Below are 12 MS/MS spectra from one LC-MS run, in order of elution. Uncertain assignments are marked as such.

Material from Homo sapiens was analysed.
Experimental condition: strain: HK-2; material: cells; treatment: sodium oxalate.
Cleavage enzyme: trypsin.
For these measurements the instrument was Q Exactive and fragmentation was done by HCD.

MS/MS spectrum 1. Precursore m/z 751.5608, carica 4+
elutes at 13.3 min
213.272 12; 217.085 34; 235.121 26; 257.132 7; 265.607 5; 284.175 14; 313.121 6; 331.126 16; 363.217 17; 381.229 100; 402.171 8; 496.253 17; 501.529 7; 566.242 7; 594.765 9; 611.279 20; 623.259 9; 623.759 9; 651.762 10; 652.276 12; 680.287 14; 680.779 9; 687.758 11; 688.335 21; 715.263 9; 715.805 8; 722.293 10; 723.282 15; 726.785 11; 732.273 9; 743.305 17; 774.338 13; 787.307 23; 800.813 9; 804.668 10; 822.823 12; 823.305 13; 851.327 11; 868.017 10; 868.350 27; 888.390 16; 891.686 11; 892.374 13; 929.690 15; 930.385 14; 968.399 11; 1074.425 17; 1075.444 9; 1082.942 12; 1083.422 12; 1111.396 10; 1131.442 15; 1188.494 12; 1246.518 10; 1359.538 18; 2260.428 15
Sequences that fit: not identified

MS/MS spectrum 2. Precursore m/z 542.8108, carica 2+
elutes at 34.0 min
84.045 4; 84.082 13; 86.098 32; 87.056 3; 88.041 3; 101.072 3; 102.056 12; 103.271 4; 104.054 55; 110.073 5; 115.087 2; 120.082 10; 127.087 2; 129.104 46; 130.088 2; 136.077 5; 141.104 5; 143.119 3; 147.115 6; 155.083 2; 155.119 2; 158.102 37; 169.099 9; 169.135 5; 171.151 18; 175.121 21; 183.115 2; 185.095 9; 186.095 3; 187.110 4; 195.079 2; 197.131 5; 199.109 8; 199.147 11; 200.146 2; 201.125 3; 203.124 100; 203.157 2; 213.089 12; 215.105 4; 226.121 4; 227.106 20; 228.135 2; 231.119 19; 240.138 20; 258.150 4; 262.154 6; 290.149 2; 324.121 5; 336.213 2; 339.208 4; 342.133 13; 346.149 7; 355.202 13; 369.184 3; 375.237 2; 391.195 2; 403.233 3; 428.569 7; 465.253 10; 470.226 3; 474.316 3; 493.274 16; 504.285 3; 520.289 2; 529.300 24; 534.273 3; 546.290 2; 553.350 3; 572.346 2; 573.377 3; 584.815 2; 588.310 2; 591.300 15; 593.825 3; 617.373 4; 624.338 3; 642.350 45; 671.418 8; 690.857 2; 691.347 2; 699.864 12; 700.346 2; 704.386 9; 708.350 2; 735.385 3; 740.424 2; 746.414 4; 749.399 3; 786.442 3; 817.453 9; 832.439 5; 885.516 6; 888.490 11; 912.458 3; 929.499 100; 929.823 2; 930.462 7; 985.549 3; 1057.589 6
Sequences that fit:
* VPAAELLESR, 90%
Matched intensity: 15%
From protein: Plectin (PLEC, Q15149)
Location: 3118-3127
Interpreted peaks: 175.121 is y1; 262.154 is y2; 391.195 is y3; 504.285 is y4; 617.373 is y5; 746.414 is y6; 817.453 is y7; 888.490 is y8; 985.549 is y9; 493.274 is y9²⁺; 197.131 is b2; 339.208 is b4; 169.135 is a2; 84.045 is Imm-E-H2O; 86.098 is Imm-L/I; 102.056 is Imm-E

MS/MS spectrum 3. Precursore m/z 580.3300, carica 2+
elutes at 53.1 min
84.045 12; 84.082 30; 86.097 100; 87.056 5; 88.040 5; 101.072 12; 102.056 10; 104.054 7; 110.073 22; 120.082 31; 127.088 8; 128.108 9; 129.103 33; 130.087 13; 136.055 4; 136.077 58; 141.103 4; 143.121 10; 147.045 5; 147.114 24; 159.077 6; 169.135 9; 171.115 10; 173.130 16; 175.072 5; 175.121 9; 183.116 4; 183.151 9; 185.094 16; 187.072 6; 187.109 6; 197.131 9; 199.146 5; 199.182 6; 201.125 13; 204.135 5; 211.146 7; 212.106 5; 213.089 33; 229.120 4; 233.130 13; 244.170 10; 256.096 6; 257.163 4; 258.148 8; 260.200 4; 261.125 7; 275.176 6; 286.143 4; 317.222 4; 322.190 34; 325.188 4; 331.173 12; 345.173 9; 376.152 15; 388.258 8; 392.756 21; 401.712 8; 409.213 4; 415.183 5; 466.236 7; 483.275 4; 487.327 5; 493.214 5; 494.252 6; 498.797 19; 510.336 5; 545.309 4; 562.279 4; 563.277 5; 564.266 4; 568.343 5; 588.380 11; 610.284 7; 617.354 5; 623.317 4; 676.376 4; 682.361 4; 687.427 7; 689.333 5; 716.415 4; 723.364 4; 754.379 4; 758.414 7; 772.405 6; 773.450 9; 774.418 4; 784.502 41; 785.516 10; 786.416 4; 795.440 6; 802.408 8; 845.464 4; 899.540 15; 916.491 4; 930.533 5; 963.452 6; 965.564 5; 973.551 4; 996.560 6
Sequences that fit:
* YPDPVSIIQK, 99%
Matched intensity: 46%
From protein: Isoleucine--tRNA ligase, cytoplasmic (IARS1, P41252)
Location: 608-617
Interpreted peaks: 147.114 is y1; 275.176 is y2; 388.258 is y3; 588.380 is y5; 687.427 is y6; 784.502 is y7; 392.756 is y7²⁺; 899.540 is y8; 996.560 is y9; 498.797 is y9²⁺; 261.125 is b2; 376.152 is b3; 772.405 is b7; 129.103 is y1-H2O; 130.087 is y1-NH3; 257.163 is y2-H2O; 258.148 is y2-NH3; 754.379 is b7-H2O; 233.130 is a2; 409.213 is PDPV internal; 510.336 is PVSII internal; 84.045 is Imm-Q-NH3; 84.082 is Imm-K-NH3; 86.097 is Imm-L/I; 88.040 is Imm-D; 101.072 is Imm-Q; 136.077 is Imm-Y

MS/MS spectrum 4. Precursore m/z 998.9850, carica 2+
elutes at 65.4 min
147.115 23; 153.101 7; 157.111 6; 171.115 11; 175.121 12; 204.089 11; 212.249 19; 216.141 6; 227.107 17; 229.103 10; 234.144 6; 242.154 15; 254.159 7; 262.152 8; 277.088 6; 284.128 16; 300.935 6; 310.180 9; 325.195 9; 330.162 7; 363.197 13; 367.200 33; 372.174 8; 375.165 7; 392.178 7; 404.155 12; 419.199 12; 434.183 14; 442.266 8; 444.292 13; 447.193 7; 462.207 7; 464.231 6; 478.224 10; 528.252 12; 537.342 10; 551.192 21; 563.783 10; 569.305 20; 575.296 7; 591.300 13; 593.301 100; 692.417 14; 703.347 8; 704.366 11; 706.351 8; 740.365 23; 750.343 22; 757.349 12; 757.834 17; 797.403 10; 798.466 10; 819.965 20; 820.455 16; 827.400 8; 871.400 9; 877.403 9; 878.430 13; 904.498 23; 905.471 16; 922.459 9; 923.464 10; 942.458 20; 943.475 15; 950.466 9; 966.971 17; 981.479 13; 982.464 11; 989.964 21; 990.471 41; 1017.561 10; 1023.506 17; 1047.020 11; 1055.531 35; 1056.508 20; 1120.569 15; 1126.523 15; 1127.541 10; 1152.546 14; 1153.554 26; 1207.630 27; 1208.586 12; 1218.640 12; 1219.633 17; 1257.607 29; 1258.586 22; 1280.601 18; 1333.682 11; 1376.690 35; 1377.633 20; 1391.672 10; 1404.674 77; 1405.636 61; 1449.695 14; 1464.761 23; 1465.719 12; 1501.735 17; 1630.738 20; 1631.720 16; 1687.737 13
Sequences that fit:
* RPLSDEELDAMFPEGYK, 99%
Matched intensity: 36%
From protein: Splicing factor 3B subunit 1 (SF3B1, O75533)
Location: 397-413
Interpreted peaks: 147.115 is y1; 310.180 is y2; 367.200 is y3; 593.301 is y5; 740.365 is y6; 871.400 is y7; 942.458 is y8; 254.159 is b2; 569.305 is b5; 827.400 is b7; 528.252 is b9²⁺; 1126.523 is b10; 563.783 is b10²⁺; 1257.607 is b11; 1404.674 is b12; 1501.735 is b13; 1630.738 is b14; 1687.737 is b15; 478.224 is y4-H2O; 575.296 is y5-H2O; 1152.546 is y10-H2O; 922.459 is b8-H2O; 923.464 is b8-NH3; 989.964 is precursor-H2O²⁺; 990.471 is precursor-NH3²⁺; 284.128 is PEG internal; 447.193 is PEGY internal

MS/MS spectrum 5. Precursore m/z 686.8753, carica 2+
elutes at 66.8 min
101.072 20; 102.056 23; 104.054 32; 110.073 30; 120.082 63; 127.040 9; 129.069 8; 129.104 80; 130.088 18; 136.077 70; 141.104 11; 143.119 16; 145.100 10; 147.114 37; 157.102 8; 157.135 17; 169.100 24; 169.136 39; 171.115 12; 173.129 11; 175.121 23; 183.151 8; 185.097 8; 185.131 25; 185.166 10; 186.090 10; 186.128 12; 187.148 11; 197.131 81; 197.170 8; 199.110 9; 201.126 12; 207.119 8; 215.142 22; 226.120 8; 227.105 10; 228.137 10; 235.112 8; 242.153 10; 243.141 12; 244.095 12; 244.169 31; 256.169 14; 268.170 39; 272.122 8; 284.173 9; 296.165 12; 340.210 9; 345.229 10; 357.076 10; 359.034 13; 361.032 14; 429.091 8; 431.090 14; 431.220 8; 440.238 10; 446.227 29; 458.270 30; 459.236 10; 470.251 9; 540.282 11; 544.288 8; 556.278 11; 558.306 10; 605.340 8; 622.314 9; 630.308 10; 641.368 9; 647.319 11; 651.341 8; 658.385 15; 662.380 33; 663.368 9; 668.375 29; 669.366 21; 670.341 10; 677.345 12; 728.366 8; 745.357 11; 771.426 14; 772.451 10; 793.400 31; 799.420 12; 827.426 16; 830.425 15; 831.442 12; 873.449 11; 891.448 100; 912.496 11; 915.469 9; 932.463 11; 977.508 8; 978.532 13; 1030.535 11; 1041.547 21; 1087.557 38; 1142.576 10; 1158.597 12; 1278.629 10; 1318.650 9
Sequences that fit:
* ITAPVPFDFTHK, 99%
Matched intensity: 33%
From protein: Elongation factor G, mitochondrial (GFM1, Q96RP9)
Location: 529-540
Interpreted peaks: 147.114 is y1; 284.173 is y2; 647.319 is y5; 891.448 is y7; 446.227 is y7²⁺; 1087.557 is y9; 544.288 is y9²⁺; 1158.597 is y10; 215.142 is b2; 129.104 is y1-H2O; 130.088 is y1-NH3; 197.131 is b2-H2O; 268.170 is b3-H2O; 187.148 is a2; 110.073 is Imm-H; 120.082 is Imm-F

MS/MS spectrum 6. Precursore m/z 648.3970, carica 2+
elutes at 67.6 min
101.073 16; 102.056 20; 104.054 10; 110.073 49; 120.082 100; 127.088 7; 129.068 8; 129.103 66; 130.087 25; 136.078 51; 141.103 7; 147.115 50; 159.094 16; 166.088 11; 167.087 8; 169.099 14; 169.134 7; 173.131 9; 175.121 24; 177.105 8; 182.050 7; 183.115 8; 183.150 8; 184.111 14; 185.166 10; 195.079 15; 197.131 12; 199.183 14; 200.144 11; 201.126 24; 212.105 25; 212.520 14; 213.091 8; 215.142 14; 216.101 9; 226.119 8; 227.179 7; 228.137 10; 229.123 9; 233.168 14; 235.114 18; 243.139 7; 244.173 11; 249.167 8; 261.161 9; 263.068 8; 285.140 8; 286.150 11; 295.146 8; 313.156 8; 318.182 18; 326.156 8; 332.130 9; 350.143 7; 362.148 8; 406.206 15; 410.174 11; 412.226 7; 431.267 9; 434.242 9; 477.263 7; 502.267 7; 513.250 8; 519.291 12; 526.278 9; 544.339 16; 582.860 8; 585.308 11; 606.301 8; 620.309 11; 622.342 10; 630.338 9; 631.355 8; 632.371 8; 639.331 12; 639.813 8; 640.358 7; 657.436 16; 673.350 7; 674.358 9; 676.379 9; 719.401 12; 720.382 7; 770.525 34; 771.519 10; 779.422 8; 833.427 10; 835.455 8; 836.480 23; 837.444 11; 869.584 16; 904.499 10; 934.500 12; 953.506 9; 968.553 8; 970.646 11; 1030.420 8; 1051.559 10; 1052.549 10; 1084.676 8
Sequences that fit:
* NPNTVIILIGNK, 99%
Matched intensity: 28%
From protein: Ras-related protein Rab-14 (RAB14, P61106)
Location: 114-125
Interpreted peaks: 147.115 is y1; 261.161 is y2; 318.182 is y3; 431.267 is y4; 544.339 is y5; 657.436 is y6; 770.525 is y7; 869.584 is y8; 970.646 is y9; 1084.676 is y10; 212.105 is b2; 326.156 is b3; 526.278 is b5; 129.103 is y1-H2O; 130.087 is y1-NH3; 582.860 is y11-NH3²⁺; 195.079 is b2-NH3; 410.174 is b4-NH3; 184.111 is a2; 295.146 is PNT-H2O internal; 313.156 is PNT internal; 412.226 is PNTV internal

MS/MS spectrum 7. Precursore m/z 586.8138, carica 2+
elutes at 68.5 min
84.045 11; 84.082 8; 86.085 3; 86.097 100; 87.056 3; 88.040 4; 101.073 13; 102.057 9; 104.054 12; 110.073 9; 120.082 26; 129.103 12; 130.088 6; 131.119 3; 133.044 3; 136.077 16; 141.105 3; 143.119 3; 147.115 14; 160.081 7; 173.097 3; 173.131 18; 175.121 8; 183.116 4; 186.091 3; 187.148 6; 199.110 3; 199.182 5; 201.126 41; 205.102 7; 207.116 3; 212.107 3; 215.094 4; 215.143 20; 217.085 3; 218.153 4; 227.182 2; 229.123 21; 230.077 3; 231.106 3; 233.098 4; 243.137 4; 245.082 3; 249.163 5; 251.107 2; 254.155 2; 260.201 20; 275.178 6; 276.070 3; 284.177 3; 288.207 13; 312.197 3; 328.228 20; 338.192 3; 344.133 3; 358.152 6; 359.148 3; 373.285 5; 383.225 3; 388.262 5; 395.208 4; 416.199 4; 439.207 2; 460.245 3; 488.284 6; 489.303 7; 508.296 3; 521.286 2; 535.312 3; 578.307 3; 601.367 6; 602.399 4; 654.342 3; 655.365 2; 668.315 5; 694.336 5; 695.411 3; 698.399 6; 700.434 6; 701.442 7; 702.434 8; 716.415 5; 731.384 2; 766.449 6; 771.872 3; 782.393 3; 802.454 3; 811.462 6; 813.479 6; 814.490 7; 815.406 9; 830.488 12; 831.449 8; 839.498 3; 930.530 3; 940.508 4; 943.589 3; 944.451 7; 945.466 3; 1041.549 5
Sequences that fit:
* MTELYFQLK, 85%
* anything else, 15%
Matched intensity: 40%
From protein: DNA-dependent protein kinase catalytic subunit (PRKDC, P78527)
Location: 2408-2416
Interpreted peaks: 147.115 is y1; 260.201 is y2; 388.262 is y3; 698.399 is y5; 811.462 is y6; 940.508 is y7; 1041.549 is y8; 521.286 is y8²⁺; 233.098 is b2; 129.103 is y1-H2O; 130.088 is y1-NH3; 344.133 is b3-H2O; 205.102 is a2; 578.307 is precursor-NH3²⁺; 84.045 is Imm-E-H2O; 84.082 is Imm-K-NH3; 86.097 is Imm-L/I; 101.073 is Imm-Q; 102.057 is Imm-E; 104.054 is Imm-M; 120.082 is Imm-F; 136.077 is Imm-Y

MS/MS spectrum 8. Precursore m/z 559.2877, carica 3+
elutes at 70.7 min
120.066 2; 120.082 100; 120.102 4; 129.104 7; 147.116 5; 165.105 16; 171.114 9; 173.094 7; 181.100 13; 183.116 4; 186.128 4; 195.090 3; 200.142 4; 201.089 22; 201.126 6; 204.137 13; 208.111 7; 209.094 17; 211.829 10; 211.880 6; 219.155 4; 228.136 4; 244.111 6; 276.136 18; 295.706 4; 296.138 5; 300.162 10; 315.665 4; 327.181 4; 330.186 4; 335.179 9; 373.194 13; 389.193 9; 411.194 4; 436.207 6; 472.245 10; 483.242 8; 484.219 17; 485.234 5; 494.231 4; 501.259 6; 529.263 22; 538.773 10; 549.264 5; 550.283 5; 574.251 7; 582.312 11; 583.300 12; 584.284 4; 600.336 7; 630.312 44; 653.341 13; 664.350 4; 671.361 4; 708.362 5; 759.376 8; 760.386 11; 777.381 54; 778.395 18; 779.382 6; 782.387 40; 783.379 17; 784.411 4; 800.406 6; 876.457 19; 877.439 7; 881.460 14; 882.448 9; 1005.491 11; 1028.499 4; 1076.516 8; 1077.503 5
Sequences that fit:
* QPFQVAEVFTGHMGK, 99%
Matched intensity: 75%
From protein: ATP synthase F(1) complex subunit beta, mitochondrial (ATP5F1B, P06576)
Location: 466-480
Interpreted peaks: 147.116 is y1; 204.137 is y2; 335.179 is y3; 472.245 is y4; 529.263 is y5; 630.312 is y6; 315.665 is y6²⁺; 777.381 is y7; 389.193 is y7²⁺; 876.457 is y8; 1005.491 is y9; 538.773 is y10²⁺; 373.194 is b3; 501.259 is b4; 671.361 is b6; 800.406 is b7; 129.104 is y1-H2O; 186.128 is y2-H2O; 759.376 is y7-H2O; 208.111 is b2-H2O; 209.094 is b2-NH3; 483.242 is b4-H2O; 484.219 is b4-NH3; 582.312 is b5-H2O; 583.300 is b5-NH3; 653.341 is b6-H2O; 782.387 is b7-H2O; 783.379 is b7-NH3; 881.460 is b8-H2O; 882.448 is b8-NH3; 171.114 is VA internal; 173.094 is AE-CO internal; 195.090 is GH internal; 200.142 is QV-CO internal; 201.089 is AE internal; 228.136 is QV internal; 276.136 is FQ internal; 296.138 is TGH internal; 300.162 is VAE internal; 120.082 is Imm-F

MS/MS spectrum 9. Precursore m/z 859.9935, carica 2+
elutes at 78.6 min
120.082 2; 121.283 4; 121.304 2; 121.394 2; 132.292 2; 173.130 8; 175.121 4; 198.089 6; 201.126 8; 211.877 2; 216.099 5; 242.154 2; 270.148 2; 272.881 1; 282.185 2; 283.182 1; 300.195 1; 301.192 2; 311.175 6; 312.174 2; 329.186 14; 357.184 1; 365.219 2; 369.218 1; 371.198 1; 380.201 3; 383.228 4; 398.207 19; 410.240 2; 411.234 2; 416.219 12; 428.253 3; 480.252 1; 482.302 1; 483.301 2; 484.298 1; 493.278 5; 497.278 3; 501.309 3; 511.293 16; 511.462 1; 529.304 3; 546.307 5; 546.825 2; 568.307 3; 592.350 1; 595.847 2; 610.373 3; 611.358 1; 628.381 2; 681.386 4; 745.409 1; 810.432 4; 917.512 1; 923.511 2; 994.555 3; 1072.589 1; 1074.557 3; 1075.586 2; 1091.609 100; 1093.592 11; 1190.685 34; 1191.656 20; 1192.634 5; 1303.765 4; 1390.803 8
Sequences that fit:
* SIQSIVPALEIANAHR, 99%
Matched intensity: 74%
From protein: 60 kDa heat shock protein, mitochondrial (HSPD1, P10809)
Location: 253-268
Interpreted peaks: 175.121 is y1; 568.307 is y5; 681.386 is y6; 810.432 is y7; 923.511 is y8; 994.555 is y9; 1091.609 is y10; 546.307 is y10²⁺; 1190.685 is y11; 595.847 is y11²⁺; 1303.765 is y12; 1390.803 is y13; 201.126 is b2; 329.186 is b3; 416.219 is b4; 529.304 is b5; 628.381 is b6; 311.175 is b3-H2O; 398.207 is b4-H2O; 511.293 is b5-H2O; 173.130 is a2; 301.192 is a3; 501.309 is a5; 198.089 is QS-H2O internal; 216.099 is QS internal; 242.154 is IQ internal; 282.185 is PAL internal; 300.195 is SIV internal; 428.253 is QSIV internal

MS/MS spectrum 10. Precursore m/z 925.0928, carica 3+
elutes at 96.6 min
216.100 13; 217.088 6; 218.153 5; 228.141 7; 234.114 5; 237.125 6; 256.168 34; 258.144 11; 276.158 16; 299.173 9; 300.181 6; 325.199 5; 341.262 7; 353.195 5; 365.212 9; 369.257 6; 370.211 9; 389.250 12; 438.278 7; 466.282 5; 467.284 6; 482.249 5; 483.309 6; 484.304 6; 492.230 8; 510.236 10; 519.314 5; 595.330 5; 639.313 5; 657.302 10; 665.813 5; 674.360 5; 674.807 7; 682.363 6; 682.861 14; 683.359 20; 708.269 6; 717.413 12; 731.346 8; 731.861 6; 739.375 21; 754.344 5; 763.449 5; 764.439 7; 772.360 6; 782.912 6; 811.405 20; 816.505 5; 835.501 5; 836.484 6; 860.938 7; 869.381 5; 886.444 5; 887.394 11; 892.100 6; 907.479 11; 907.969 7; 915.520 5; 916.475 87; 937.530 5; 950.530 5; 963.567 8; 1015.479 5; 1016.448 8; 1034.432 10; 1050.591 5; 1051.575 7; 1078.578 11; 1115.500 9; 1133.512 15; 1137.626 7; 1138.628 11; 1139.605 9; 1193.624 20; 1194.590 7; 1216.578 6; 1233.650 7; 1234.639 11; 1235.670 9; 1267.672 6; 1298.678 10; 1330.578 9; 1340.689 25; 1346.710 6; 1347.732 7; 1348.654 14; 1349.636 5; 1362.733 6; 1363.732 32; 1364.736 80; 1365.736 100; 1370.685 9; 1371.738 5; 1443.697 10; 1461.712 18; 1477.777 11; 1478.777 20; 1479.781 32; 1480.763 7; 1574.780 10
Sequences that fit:
* LEGQAQAEAKAGEGTYALDSESC(+57.02)MEK, 25%
* Q(+0.98)KDGQELSNDLDAQDPPEDMKQDR, 10%
* QKDGQELSN(+0.98)DLDAQDPPEDMKQDR, 5%
* anything else, 60%
Interpreted peaks under the best match: 276.158 is y2; 1330.578 is y25²⁺; 258.144 is y2-H2O; 886.444 is b18-NH3²⁺

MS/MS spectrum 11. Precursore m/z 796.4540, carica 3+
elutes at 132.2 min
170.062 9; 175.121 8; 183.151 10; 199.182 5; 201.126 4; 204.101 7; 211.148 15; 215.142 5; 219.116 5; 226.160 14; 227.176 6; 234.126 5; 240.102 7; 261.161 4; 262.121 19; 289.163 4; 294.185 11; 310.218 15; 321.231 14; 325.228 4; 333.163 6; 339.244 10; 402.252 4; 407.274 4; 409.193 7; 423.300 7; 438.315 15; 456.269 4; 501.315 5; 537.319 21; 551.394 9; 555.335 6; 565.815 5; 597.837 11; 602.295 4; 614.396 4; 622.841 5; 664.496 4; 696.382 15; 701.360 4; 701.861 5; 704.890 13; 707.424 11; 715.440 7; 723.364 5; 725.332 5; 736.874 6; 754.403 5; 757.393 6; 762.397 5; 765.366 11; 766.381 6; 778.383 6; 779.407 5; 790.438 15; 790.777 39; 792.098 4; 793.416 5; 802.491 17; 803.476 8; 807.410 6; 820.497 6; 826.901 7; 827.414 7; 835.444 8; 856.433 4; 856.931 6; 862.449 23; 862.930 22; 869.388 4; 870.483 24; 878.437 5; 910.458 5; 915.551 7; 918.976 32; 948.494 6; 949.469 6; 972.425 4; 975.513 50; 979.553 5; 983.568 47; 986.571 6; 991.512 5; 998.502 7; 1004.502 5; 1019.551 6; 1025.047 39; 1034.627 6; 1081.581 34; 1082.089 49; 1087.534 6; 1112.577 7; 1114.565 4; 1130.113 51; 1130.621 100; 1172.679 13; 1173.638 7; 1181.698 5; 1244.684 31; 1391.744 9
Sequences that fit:
* KPLVIIAEDVDGEALSTLVLNR, carrying a sodium ion in place of a proton (+21.982 Da) at an undetermined site, 90%
From protein: 60 kDa heat shock protein, mitochondrial (HSPD1, P10809)
Location: 269-290
Interpreted peaks: 175.121 is y1; 289.163 is y2; 402.252 is y3; 501.315 is y4; 614.396 is y5; 715.440 is y6; 802.491 is y7; 915.551 is y8; 1172.679 is y11; 762.397 is y14²⁺; 826.901 is y15²⁺; 918.976 is y17²⁺; 975.513 is y18²⁺; 1025.047 is y19²⁺; 1081.581 is y20²⁺; 1130.113 is y21²⁺; 339.244 is b3; 438.315 is b4; 551.394 is b5; 701.360 is b13²⁺; 736.874 is b14²⁺; 793.416 is b15²⁺; 910.458 is y17-NH3²⁺; 321.231 is b3-H2O; 211.148 is b4-NH3²⁺; 983.568 is b9-H2O; 790.438 is precursor-H2O³⁺; 790.777 is precursor-NH3³⁺; 423.300 is PLVI internal; 701.861 is b13²⁺ M+1; 1082.089 is y20²⁺ M+1; 1130.621 is y21²⁺ M+1

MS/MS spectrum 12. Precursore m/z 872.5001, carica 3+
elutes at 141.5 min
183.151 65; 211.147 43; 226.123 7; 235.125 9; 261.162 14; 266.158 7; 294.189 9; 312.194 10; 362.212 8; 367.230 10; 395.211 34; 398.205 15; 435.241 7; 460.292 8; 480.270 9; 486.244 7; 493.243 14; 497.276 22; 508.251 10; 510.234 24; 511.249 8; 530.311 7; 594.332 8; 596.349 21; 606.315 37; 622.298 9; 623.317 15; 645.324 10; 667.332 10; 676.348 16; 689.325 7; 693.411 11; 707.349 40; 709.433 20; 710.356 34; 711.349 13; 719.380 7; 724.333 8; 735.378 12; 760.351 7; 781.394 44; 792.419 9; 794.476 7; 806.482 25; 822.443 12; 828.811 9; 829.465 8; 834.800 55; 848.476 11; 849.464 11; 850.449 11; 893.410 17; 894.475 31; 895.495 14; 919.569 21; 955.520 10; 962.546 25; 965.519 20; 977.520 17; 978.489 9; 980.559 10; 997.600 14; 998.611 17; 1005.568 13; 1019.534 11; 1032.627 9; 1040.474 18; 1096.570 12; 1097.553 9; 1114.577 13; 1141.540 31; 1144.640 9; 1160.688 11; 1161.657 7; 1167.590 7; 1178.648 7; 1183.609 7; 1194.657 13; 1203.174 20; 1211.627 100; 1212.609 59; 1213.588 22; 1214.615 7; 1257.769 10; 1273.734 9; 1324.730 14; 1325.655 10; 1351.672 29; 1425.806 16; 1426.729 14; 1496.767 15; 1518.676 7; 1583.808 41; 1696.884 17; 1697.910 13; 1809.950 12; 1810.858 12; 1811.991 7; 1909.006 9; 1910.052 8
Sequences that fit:
* LPPATQVVLISATLPHEILEMTNK, 90%
Matched intensity: 43%
From protein: Eukaryotic initiation factor 4A-III (EIF4A3, P38919)
Location: 208-231
Interpreted peaks: 261.162 is y2; 362.212 is y3; 493.243 is y4; 622.298 is y5; 735.378 is y6; 848.476 is y7; 977.520 is y8; 1114.577 is y9; 1211.627 is y10; 606.315 is y10²⁺; 1324.730 is y11; 1496.767 is y13; 1583.808 is y14; 792.419 is y14²⁺; 1696.884 is y15; 1809.950 is y16; 1203.174 is y22²⁺; 834.800 is y23³⁺; 211.147 is b2; 806.482 is b8; 919.569 is b9; 1032.627 is b10; 997.600 is b19²⁺; 1096.570 is y9-H2O; 1097.553 is y9-NH3; 1194.657 is y22-NH3²⁺; 1273.734 is b13-H2O; 183.151 is a2; 312.194 is TLP internal; 398.205 is PATQ internal; 497.276 is PATQV internal; 594.332 is PPATQV internal; 596.349 is PATQVV internal; 719.380 is PHEILE internal